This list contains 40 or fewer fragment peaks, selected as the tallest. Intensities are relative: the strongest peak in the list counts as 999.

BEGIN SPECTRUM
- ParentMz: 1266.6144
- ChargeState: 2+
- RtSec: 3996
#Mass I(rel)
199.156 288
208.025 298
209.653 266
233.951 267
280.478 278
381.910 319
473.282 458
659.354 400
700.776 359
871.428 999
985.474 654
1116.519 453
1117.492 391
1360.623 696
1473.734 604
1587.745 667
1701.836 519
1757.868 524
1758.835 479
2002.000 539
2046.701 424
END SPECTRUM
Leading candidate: SLTDNPFGLNLMLMNPDADNIAR
Assignment confidence: high
Modifications: none
Theoretical neutral mass: 2531.2148 Da
Matched intensity: 65%
Bond coverage: 11 of 22
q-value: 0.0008
Protein's organism: Pseudoramibacter alactolyticus
Order not shown by the fragments: S1-N5, P6-F7, G8-L9, M12-L13, A18-D19, N20-R23
Labelled peaks: [(871.428, "y8"), (1360.623, "y12"), (1587.745, "y14"), (985.474, "y9"), (1473.734, "y13"), (2002.000, "y18"), (1757.868, "y16"), (1758.835, "b16"), (473.282, "y4"), (1116.519, "y10"), (659.354, "y6")]

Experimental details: The study covers Anaerostipes caccae and Pseudoramibacter alactolyticus. Conditions of this sample: material: cells; time: mid-exponential phase. The digestion used trypsin. Spectra were recorded on Q Exactive using HCD fragmentation.